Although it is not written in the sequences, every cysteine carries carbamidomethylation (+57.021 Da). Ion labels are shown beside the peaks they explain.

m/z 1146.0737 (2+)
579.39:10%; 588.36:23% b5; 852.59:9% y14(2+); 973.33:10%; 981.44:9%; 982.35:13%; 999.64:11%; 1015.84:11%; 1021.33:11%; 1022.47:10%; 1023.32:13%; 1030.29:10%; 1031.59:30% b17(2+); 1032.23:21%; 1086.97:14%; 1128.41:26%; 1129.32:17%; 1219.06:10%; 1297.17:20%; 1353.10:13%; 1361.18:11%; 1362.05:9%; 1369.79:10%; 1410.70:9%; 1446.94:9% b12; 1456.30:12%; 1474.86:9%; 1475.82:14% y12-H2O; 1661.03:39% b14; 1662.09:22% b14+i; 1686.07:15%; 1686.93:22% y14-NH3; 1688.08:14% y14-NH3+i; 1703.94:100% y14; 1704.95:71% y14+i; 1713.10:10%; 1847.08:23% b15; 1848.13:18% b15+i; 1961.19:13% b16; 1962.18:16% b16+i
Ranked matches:
1. FDILVPITEFDRDVWNTPN (confidence 75%)
2. other (confidence 25%)

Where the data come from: The origin of the sample is Bacillus subtilis subsp. subtilis str. 168. Experimental condition: strain: 168 trp+; material: cells (intracellular proteins); extract: Arg-C digest; method: LTQ Orbitrap Elite, CID. Fragmentation technique: CID. MS2 resolution: low (0.5 m/z tolerance).